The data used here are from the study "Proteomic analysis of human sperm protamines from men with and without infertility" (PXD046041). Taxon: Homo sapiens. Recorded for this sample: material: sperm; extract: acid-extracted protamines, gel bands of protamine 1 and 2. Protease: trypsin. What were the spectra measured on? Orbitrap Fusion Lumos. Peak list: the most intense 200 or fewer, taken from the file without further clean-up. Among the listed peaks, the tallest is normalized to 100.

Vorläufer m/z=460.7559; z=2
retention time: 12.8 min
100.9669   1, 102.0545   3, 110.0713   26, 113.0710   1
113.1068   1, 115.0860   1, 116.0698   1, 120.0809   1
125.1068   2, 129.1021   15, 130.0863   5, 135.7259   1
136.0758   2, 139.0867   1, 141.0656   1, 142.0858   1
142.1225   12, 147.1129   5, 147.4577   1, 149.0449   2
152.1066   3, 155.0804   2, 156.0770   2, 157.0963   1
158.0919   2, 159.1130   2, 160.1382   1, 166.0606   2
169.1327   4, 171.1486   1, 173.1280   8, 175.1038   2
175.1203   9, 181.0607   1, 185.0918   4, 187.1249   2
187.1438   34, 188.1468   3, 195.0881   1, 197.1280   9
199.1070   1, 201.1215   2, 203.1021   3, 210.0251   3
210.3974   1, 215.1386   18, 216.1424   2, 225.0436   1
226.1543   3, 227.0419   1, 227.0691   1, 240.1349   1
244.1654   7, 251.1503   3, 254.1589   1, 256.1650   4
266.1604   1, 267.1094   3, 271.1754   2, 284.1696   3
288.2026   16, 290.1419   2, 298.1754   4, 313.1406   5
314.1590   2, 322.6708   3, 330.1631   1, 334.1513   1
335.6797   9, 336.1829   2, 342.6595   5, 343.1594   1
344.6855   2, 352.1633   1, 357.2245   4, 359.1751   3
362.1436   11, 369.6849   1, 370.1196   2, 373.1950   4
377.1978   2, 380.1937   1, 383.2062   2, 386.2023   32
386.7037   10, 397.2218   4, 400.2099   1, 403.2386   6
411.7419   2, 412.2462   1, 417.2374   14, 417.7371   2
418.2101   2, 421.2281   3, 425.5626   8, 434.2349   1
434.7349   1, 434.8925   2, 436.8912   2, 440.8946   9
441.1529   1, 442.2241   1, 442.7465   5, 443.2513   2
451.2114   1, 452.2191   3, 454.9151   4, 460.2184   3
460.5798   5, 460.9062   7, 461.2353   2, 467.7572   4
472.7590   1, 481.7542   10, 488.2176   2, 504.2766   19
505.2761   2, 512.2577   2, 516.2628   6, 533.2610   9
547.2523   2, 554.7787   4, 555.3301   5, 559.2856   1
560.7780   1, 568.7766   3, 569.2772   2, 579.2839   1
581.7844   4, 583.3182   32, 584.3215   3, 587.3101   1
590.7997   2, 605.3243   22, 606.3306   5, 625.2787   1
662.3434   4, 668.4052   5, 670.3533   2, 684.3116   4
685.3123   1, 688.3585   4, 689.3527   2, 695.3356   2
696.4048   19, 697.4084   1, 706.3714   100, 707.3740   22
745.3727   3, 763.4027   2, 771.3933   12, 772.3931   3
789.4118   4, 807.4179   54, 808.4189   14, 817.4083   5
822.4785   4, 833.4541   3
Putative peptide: ITTTSEIR
Estimated probability: 0.99
Formula: C38H69N11O15; Precursor mass error: -0.2 ppm; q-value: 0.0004
Explained peaks: y(1) = 175.1203, y(2) = 288.2026, y(4) = 504.2766, y(5) = 605.3243, y(6) = 706.3714, y(7) = 807.4179, b(2) = 215.1386, b(4) = 417.2374, y(1)-NH3 = 158.0919, y(2)-NH3 = 271.1754, y(5)-H2O = 587.3101, y(6)-H2O = 688.3585, y(6)-H2O++ = 344.6855, y(7)-H2O = 789.4118, b(2)-H2O = 197.1280, b(3)-H2O = 298.1754, a(2) = 187.1438, int. TT-H2O = 185.0918, int. TT = 203.1021, int. SEI = 330.1631, immonium E = 102.0545, a(2) iso1 = 188.1468, b(2) iso1 = 216.1424, y(4) iso1 = 505.2761, y(5) iso1 = 606.3306, y(6) iso1 = 707.3740, y(7) iso1 = 808.4189